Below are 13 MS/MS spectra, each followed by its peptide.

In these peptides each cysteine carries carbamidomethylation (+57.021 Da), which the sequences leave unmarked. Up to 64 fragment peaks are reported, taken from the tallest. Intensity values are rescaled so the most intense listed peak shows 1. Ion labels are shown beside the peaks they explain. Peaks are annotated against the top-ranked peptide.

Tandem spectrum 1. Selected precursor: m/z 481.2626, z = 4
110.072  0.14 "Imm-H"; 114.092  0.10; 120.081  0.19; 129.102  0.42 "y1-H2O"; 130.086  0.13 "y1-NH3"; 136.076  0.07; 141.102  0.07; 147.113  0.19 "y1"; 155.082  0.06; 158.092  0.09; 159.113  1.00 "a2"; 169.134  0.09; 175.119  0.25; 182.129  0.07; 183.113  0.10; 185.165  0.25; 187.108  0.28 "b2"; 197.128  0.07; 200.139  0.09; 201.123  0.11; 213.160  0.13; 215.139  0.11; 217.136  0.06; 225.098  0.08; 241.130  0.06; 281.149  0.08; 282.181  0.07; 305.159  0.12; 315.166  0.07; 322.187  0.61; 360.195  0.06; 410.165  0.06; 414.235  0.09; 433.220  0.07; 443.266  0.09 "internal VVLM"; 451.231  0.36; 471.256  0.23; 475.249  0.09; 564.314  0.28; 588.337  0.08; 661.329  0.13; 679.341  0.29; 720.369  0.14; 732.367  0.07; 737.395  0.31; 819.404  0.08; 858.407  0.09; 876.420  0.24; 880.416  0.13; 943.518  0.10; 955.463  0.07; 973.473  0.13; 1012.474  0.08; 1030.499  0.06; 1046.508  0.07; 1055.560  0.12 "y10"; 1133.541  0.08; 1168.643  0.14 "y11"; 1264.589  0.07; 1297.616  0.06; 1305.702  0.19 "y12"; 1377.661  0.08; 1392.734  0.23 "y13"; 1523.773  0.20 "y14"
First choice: SVVLMSHLGRPDGQANLK
Reliability: 90%
Share of listed intensity explained: 32%

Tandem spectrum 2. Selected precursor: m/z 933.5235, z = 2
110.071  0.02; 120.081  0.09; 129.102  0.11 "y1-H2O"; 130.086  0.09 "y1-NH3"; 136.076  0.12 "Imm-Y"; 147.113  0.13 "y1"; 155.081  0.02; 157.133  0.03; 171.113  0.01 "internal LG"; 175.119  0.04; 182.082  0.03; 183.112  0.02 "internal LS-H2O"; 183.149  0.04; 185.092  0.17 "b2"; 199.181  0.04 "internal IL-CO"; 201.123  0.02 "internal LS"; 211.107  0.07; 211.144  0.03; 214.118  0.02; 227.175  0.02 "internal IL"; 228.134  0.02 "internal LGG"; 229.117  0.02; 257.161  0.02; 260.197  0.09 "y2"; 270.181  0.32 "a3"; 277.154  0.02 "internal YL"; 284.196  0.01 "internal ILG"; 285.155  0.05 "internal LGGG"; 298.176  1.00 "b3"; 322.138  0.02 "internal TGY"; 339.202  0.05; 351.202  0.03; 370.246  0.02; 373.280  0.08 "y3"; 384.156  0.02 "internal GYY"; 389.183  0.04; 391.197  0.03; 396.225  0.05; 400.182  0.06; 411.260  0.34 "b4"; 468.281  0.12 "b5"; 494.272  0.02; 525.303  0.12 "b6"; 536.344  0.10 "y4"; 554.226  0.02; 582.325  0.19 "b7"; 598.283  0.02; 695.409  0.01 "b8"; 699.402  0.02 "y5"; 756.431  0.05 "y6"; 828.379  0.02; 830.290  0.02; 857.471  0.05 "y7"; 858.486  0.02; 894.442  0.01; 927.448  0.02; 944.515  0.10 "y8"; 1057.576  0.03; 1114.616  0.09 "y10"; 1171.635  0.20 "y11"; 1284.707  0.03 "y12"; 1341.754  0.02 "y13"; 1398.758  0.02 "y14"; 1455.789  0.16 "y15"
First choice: [+42.0106]-AAILGGGLGGLSTGYYLLK
Reliability: 99%
Share of listed intensity explained: 82%

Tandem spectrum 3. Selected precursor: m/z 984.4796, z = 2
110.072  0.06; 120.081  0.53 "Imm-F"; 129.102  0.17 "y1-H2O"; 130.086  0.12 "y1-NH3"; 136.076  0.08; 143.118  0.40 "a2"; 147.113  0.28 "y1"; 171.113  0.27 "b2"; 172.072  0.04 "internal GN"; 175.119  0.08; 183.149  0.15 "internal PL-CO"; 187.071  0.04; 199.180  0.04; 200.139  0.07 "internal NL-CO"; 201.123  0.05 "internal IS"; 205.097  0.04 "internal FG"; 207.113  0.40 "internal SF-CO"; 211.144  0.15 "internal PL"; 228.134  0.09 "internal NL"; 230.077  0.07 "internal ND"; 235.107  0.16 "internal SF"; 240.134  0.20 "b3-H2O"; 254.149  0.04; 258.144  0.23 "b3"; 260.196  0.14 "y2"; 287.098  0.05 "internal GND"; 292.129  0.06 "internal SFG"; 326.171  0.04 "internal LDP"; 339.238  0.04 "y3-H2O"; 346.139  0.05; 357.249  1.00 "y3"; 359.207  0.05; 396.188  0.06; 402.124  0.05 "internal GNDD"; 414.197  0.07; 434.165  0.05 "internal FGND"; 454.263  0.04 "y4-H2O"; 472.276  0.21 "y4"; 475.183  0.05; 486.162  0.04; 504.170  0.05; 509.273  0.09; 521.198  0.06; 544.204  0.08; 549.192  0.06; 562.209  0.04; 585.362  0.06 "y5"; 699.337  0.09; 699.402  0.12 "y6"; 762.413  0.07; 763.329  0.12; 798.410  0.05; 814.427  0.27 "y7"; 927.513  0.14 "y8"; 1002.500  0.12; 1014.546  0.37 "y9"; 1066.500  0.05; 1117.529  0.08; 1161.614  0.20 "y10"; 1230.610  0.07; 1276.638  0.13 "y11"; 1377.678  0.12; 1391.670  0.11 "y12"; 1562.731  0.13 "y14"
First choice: GISFGNDDFSIDNLDPLK isolated at M+1
Reliability: 90%
Share of listed intensity explained: 79%

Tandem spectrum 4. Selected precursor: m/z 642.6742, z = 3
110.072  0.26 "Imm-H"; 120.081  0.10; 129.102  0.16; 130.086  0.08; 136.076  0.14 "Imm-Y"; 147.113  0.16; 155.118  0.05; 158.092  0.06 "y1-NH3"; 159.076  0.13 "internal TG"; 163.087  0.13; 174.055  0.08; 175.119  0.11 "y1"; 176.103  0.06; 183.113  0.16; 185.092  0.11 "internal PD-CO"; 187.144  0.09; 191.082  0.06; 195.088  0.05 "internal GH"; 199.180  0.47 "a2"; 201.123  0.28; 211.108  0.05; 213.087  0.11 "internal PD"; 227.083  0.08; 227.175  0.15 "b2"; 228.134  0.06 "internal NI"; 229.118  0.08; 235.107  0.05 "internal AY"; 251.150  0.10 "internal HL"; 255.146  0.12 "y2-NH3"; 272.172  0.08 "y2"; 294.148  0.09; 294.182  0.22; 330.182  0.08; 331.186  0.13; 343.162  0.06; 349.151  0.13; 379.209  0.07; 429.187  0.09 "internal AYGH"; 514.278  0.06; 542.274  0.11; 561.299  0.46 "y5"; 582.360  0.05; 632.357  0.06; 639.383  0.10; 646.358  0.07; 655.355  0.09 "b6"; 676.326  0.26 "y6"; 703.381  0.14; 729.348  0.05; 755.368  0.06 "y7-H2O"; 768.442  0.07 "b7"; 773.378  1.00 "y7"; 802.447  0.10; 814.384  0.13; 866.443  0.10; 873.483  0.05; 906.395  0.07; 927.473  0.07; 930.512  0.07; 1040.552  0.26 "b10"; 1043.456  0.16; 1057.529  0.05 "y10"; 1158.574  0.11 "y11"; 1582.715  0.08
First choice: LIAYGHLTGNIPDSTTPR
Reliability: 99%
Share of listed intensity explained: 53%

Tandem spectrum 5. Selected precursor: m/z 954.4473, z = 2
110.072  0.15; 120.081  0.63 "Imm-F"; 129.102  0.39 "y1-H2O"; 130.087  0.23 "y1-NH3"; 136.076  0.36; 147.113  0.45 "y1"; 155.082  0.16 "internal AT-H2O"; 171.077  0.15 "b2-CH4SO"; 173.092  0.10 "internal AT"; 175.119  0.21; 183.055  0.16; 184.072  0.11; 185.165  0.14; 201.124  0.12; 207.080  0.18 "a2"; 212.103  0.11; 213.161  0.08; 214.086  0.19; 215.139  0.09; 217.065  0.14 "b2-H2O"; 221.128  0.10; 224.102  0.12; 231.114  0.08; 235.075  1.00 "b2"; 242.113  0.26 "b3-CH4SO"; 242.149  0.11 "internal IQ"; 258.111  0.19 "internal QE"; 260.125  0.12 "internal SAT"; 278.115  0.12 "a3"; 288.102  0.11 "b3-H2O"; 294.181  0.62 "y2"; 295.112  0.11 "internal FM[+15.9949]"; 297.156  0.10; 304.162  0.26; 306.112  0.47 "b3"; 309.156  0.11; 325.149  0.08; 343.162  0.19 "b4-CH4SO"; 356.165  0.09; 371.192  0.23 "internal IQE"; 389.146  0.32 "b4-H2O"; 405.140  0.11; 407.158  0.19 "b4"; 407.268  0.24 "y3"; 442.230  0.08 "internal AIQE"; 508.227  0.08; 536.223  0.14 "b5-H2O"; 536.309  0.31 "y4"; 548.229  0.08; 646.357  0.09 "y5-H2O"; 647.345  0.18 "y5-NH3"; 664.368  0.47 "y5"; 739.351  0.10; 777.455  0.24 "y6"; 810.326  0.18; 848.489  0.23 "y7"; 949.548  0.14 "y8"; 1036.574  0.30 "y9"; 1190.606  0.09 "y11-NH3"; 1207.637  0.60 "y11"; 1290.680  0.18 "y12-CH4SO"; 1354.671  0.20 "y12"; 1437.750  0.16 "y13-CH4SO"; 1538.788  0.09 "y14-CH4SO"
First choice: M[+15.9949]SATFM[+15.9949]GNSTAIQEIFK
Reliability: 99%
Share of listed intensity explained: 76%

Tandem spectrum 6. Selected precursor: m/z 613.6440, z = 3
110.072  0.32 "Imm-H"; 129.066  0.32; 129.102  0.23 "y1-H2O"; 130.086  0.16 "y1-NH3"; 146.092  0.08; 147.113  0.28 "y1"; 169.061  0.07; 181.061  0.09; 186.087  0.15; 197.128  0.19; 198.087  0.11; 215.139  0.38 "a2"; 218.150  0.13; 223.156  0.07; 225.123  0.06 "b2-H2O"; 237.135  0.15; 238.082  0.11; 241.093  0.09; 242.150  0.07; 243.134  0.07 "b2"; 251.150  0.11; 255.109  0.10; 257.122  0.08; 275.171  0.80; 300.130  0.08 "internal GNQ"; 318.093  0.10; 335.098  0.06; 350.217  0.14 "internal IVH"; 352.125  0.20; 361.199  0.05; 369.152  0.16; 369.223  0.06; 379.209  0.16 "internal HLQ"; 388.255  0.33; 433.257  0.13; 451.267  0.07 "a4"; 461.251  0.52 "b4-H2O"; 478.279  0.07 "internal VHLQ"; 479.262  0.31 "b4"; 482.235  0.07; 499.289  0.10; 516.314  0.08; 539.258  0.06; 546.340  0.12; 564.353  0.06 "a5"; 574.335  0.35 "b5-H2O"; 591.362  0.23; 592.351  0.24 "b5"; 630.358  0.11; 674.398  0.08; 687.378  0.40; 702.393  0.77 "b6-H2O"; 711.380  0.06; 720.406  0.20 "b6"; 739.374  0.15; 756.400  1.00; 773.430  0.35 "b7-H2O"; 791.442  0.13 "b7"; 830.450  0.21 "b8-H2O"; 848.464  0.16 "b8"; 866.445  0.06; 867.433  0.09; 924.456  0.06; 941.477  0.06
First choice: EIVHLQAGQCGNQIGSK
Reliability: 90%
Share of listed intensity explained: 45%

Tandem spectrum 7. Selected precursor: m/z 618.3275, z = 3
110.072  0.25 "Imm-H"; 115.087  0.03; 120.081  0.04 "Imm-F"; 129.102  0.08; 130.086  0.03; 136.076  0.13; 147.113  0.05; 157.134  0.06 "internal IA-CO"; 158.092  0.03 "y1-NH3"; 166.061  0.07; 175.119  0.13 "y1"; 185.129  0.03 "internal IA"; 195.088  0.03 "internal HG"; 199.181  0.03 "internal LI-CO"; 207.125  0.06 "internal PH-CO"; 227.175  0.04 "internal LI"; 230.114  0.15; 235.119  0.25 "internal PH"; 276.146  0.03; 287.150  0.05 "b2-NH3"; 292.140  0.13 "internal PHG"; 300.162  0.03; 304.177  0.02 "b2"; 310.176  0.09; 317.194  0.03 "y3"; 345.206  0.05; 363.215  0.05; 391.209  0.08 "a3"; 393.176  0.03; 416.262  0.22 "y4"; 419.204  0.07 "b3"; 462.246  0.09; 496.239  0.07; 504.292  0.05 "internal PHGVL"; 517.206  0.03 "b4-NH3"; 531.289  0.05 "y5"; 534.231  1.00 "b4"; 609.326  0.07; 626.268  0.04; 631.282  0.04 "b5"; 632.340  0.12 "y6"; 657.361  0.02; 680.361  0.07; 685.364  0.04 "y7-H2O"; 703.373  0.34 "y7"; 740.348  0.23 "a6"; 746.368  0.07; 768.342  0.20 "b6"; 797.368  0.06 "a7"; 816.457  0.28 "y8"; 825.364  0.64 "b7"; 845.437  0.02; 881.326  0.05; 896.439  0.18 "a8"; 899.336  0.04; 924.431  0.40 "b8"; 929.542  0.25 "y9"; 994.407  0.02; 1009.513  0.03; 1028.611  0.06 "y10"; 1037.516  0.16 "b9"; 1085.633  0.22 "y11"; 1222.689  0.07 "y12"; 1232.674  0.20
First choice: FRDDPHGVLIATDVAAR
Reliability: 99%
Share of listed intensity explained: 79%

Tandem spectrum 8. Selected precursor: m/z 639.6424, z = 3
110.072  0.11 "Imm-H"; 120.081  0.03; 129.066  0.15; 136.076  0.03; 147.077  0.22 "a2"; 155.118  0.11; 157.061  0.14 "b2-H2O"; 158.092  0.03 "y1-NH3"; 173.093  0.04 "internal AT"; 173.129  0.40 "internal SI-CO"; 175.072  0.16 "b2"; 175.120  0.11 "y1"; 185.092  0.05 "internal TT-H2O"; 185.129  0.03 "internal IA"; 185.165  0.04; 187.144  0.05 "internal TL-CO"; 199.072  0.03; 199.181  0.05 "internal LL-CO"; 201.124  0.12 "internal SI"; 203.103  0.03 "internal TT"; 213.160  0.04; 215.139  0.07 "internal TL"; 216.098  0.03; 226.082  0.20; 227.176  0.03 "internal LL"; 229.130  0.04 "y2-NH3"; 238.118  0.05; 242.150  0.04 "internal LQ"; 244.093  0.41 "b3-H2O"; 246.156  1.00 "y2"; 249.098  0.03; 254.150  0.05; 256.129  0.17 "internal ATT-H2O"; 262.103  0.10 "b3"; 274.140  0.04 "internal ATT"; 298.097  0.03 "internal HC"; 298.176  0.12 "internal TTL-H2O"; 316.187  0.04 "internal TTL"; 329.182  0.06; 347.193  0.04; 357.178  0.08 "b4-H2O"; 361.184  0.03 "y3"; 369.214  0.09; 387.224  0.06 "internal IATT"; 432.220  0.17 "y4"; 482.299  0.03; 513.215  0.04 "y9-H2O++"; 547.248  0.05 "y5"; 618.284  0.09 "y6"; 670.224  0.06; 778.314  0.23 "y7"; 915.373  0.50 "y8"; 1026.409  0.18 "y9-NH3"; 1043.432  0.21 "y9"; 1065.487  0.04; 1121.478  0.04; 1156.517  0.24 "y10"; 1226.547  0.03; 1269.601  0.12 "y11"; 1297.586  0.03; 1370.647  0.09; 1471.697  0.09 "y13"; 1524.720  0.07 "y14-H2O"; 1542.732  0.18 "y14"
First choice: SSSIATTLLQHCADADAR
Reliability: 99%
Share of listed intensity explained: 82%

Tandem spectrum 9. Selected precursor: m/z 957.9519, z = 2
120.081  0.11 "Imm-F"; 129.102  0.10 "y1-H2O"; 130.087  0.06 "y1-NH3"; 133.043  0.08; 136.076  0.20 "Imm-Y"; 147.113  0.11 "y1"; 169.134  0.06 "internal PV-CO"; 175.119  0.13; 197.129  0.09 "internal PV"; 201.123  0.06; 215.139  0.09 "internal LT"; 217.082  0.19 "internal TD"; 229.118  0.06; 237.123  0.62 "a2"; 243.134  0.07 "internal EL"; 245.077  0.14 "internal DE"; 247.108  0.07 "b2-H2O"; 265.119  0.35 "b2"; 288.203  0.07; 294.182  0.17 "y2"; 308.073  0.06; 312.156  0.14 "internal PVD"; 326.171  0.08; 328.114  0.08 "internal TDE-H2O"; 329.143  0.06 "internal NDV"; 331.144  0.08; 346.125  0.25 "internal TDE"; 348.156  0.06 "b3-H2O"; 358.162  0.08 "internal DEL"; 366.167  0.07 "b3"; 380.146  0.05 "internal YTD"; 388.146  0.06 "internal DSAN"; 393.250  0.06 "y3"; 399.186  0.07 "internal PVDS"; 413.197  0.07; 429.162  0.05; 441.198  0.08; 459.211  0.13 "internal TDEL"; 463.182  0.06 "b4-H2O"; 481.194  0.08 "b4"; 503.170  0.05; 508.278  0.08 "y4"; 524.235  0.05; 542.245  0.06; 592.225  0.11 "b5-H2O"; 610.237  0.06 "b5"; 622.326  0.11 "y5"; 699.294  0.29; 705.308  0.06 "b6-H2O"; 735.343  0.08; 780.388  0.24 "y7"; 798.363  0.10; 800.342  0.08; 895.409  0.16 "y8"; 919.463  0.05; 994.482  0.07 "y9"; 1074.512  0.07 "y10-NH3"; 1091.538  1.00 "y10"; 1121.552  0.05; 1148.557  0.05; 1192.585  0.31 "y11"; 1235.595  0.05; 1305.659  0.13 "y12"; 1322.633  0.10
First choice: TYTDELTPVDSANDVFK
Reliability: 99%
Share of listed intensity explained: 77%

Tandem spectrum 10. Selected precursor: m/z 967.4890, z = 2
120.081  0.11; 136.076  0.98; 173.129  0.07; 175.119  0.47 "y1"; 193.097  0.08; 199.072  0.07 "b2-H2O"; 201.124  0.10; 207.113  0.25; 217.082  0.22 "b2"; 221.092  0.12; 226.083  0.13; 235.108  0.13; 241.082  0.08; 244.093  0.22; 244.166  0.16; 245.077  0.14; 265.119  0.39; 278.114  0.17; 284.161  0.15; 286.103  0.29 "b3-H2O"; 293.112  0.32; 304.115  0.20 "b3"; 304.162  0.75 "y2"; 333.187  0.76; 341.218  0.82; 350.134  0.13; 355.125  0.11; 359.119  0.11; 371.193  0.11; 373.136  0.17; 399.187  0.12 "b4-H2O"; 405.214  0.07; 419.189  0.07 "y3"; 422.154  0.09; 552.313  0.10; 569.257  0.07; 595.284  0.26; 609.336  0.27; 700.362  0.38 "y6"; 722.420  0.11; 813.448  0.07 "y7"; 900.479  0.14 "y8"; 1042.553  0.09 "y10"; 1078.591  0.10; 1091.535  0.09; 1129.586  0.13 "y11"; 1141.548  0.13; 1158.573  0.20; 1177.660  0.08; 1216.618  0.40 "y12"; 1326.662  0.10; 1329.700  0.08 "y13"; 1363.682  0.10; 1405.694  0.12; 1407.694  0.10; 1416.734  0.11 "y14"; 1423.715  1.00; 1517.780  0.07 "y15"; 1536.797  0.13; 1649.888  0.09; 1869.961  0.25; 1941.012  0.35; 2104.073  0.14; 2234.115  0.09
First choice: SESLTSISSAASLPALDER
Reliability: 99%
Share of listed intensity explained: 27%

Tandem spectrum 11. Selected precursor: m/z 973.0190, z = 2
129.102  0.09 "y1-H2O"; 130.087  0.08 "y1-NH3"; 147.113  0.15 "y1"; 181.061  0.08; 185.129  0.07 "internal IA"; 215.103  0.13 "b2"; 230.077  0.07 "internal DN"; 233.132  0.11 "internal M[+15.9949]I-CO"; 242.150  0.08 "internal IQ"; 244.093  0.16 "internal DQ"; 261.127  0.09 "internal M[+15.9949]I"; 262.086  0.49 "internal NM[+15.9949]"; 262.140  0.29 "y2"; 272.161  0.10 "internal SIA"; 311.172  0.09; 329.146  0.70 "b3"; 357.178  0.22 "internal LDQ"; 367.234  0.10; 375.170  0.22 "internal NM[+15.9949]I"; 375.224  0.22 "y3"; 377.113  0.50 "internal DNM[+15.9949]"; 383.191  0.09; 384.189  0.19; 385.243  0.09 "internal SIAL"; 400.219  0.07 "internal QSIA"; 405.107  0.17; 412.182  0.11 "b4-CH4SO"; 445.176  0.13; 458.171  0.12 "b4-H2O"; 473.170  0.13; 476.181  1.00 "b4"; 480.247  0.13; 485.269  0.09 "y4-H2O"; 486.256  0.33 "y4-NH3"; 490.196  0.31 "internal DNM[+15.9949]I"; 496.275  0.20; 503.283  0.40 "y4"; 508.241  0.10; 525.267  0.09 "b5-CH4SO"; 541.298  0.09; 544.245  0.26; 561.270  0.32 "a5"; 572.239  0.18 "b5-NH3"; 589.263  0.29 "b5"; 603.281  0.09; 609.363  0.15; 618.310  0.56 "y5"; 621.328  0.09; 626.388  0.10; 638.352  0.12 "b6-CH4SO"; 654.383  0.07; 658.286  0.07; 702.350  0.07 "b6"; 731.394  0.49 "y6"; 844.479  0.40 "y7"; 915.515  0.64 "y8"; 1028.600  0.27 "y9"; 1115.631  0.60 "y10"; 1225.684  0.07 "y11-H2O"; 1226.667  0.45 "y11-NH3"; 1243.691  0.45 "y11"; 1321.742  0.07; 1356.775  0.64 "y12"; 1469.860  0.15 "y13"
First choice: VDNM[+15.9949]IIQSIALLDQLDK
Reliability: 99%
Share of listed intensity explained: 83%

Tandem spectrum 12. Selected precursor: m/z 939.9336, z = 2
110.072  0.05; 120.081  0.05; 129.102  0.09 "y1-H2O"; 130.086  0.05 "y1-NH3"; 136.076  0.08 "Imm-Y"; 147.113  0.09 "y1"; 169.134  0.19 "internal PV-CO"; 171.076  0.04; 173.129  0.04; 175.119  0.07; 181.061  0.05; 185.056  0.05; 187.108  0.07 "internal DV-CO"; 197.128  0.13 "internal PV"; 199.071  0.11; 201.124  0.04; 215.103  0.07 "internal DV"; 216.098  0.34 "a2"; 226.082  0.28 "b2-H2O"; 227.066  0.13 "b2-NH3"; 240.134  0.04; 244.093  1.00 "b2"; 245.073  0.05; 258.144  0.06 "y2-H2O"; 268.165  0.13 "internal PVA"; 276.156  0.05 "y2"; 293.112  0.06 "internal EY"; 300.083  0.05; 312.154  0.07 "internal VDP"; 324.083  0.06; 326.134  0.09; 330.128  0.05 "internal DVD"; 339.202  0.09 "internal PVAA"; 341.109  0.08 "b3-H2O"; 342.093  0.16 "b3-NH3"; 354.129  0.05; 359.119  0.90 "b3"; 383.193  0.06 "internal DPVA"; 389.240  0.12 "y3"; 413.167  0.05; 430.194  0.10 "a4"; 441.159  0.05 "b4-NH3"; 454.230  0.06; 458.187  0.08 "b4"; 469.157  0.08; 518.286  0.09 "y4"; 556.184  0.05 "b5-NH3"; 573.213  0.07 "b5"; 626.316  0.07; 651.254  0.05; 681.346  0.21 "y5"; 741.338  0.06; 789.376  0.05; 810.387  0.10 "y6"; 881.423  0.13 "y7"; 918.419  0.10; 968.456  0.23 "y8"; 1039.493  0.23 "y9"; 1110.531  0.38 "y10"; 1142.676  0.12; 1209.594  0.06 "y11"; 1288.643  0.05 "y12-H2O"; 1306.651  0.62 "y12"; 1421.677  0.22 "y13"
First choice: NEDVDPVAASAEYELEK
Reliability: 99%
Share of listed intensity explained: 83%

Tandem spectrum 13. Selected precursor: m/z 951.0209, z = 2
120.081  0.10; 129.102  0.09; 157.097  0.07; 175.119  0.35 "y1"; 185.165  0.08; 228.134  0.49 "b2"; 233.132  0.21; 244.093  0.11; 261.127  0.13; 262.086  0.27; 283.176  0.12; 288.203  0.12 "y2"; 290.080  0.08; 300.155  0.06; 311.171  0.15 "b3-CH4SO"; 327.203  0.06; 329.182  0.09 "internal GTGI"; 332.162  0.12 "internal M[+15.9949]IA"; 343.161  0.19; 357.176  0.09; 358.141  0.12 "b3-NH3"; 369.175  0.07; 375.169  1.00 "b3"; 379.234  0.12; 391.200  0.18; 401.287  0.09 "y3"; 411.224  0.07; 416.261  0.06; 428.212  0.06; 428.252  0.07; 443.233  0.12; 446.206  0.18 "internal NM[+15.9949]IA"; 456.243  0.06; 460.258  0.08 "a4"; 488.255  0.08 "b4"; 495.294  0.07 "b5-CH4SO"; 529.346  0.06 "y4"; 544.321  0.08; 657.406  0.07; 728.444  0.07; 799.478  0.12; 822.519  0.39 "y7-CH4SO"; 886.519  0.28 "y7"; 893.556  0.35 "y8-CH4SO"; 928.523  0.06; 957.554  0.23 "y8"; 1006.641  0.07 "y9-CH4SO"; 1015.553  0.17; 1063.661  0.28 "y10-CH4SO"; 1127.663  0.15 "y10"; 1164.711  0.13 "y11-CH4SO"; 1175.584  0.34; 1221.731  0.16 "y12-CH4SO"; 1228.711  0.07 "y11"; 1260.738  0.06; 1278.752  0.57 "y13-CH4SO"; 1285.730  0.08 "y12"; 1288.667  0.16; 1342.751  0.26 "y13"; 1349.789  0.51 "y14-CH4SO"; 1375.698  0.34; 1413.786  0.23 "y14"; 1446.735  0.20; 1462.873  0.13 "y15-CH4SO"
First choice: LNM[+15.9949]IAGGTGIAPM[+15.9949]LQLIR
Reliability: 99%
Share of listed intensity explained: 62%

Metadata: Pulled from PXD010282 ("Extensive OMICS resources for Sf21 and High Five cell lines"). The study covers Spodoptera frugiperda and Trichoplusia ni. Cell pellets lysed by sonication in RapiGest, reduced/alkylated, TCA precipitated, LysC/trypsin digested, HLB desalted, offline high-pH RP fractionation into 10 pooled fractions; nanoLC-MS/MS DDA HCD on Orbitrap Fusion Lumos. The enzyme used for digestion was trypsin. Where isotope peaks gave a fragment's charge, it was converted to its singly charged m/z.